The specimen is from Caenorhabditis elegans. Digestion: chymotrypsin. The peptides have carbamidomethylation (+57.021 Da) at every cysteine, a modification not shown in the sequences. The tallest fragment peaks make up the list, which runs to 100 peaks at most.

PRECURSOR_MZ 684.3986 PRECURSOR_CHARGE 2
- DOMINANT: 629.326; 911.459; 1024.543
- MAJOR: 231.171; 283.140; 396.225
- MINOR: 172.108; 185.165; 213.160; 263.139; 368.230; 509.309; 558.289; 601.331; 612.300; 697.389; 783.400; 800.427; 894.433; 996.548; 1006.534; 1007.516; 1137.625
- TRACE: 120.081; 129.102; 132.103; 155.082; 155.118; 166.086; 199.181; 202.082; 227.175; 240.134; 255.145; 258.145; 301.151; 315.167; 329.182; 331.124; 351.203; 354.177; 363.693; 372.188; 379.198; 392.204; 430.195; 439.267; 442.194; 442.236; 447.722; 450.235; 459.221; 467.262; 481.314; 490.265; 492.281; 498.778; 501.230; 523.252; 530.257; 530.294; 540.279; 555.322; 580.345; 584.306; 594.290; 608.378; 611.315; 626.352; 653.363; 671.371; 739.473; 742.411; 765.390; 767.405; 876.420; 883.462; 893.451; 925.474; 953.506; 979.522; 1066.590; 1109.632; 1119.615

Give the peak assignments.
132.103 y1, 231.171 y2, 739.473 y7, 258.145 b2, 459.221 b4, 558.289 b5, 629.326 b6, 315.167 b6++, 363.693 b7++, 783.400 b8, 392.204 b8++, 911.459 b9, 1024.543 b10, 1137.625 b11, 213.160 y2-H2O, 240.134 b2-H2O, 442.194 b4-NH3, 540.279 b5-H2O, 611.315 b6-H2O, 612.300 b6-NH3, 765.390 b8-H2O, 893.451 b9-H2O, 894.433 b9-NH3, 447.722 b9-NH3++, 1006.534 b10-H2O, 1007.516 b10-NH3, 1119.615 b11-H2O, 530.294 a5, 601.331 a6, 883.462 a9, 996.548 a10, 1109.632 a11, 155.082 int(PG), 199.181 int(II-CO), 202.082 int(SN), 227.175 int(II), 283.140 int(PGQ), 301.151 int(SNV), 331.124 int(ESN), 354.177 int(APGQ), 372.188 int(SNVA), 396.225 int(PGQI), 430.195 int(ESNV), 509.309 int(PGQII), 608.378 int(PGQIIV)

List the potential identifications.
KESNVAPGQIIVL
Assignment confidence: secure